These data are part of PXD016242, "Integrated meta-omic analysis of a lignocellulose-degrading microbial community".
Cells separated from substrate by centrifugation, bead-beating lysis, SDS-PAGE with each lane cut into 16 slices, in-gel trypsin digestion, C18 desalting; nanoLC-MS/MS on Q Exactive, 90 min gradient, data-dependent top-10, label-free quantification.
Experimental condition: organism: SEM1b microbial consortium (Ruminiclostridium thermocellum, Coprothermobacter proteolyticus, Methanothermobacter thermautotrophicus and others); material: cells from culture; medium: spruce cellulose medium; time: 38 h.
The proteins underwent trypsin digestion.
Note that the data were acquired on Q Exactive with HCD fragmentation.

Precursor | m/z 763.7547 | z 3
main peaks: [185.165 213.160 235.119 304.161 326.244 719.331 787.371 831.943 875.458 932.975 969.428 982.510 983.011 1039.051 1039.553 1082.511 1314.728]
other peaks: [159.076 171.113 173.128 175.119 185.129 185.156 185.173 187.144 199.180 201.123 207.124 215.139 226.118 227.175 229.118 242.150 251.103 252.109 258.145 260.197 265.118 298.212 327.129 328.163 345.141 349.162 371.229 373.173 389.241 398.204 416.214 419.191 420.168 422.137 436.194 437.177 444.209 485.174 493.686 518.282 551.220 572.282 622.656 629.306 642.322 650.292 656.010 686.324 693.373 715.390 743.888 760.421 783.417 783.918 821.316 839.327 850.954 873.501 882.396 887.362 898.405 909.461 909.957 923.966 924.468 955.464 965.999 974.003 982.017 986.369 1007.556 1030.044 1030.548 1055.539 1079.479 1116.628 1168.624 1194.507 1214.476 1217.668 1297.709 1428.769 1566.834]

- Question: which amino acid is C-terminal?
  Lysine, symbol K.

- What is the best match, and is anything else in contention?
  VIIVN[Deamidated]SPHNPTGSVLNKEELK
Confidence: 99%
Next best: -

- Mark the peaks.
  {"TG internal": 159.076, "a2": 185.165, "II-CO internal": 199.180, "PH-CO internal": 207.124, "b2": 213.160, "II internal": 227.175, "PH internal": 235.119, "HN internal": 252.109, "KE internal": 258.145, "y2": 260.197, "b3": 326.244, "PHN internal": 349.162, "y3-H2O": 371.229, "y3": 389.241, "SPHN internal": 436.194, "N[Deamidated]SPH internal": 437.177, "y4": 518.282, "y6": 760.421, "y14^2": 783.417, "y14^2 isotope": 783.918, "y15^2": 831.943, "y7": 873.501, "y16^2": 875.458, "y17-H2O^2": 923.966, "y17-NH3^2": 924.468, "y17^2": 932.975, "y18-NH3^2": 974.003, "y18^2": 982.510, "y18^2 isotope": 983.011, "y19-H2O^2": 1030.044, "y19-H2O^2 isotope": 1030.548, "y19^2": 1039.051, "y19^2 isotope": 1039.553, "y10": 1116.628, "y11": 1217.668, "y12-NH3": 1297.709, "y12": 1314.728, "y13": 1428.769}

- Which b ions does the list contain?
  b2 and b3.